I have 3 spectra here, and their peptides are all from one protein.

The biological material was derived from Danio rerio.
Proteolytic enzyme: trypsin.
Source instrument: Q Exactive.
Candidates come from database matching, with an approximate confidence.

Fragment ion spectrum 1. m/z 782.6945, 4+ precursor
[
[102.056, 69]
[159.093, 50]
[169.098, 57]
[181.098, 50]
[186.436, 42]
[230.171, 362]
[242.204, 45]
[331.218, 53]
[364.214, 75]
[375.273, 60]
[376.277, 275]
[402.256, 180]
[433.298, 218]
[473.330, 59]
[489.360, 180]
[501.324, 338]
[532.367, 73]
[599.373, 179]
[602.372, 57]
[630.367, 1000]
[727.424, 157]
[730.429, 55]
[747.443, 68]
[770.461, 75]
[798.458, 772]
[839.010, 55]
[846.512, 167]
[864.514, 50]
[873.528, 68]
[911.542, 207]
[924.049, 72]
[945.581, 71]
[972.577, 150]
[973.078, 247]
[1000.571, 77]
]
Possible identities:
  [+229.1629]-TAVEPALEGSPTAGSLK[+229.1629]DVVEELK[+229.1629] [firm]
Marked peaks: b4+ (630.37), b6+ (798.46), tag ion (230.17), b3+ (501.32), y1+ (376.28), y14++ iso1 (973.08), b7+ (911.54), b2+ (402.26), y2+ (489.36), y5+ (846.51), b5+ (727.42), y14++ (972.58), a6+ (770.46), y13++ (924.05), y6+ (945.58), immonium E (102.06), y4+ (747.44), y12++ (873.53), a3+ (473.33), a4+ (602.37), int(PA) (169.10), b1+ (331.22), y12-H2O++ (864.51)

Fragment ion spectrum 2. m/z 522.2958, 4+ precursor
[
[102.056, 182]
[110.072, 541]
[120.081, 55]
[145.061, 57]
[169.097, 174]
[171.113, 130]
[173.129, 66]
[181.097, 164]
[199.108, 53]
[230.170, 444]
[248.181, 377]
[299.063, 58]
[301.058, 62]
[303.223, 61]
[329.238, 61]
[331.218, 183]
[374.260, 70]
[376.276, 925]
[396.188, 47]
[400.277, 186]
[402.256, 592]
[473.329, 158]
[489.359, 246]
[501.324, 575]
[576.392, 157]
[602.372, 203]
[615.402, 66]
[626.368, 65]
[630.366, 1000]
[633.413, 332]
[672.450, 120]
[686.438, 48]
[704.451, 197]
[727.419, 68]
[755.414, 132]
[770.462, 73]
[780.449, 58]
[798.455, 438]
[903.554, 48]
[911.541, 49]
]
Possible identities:
  [+229.1629]-TAVEPALEGSPTAGSLK[+229.1629] [firm]
Marked peaks: b4+ (630.37), y1+ (376.28), b2+ (402.26), b3+ (501.32), tag ion (230.17), b6+ (798.46), y4+ (633.41), y2+ (489.36), a4+ (602.37), y5+ (704.45), b1+ (331.22), immonium E (102.06), int(PA) (169.10), int(PT-H2O) (181.10), a3+ (473.33), y3+ (576.39), int(AV) (171.11), a6+ (770.46), a2+ (374.26), b5+ (727.42), y4-H2O+ (615.40), a1+ (303.22), b6-H2O+ (780.45), int(GS) (145.06), int(PT) (199.11), b7+ (911.54), y5-H2O+ (686.44)

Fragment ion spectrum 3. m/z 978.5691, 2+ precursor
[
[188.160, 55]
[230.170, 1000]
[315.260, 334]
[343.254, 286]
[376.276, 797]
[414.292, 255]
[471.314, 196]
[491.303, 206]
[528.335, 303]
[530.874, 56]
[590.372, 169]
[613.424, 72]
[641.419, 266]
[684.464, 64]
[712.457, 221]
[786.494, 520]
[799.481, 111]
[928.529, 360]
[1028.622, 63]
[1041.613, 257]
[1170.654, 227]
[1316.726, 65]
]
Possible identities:
  [+229.1629]-IAGGLASELEPVVDK[+229.1629] [firm]
Marked peaks: tag ion (230.17), y1+ (376.28), y5+ (786.49), b8+ (928.53), a1+ (315.26), b4+ (528.34), b1+ (343.25), b5+ (641.42), b9+ (1041.61), b2+ (414.29), b10+ (1170.65), b6+ (712.46), y2+ (491.30), b3+ (471.31), y3+ (590.37), b7+ (799.48), a5+ (613.42), a6+ (684.46), y7+ (1028.62)

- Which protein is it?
  Apolipoprotein A-II (apoa2, B3DFP9).

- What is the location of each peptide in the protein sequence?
  TAVEPALEGSPTAGSLK (53-69), TAVEPALEGSPTAGSLKDVVEELK (53-76), IAGGLASELEPVVDK (87-101).

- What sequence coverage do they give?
  The coverage comes to 39 of 141 residues, or 28%.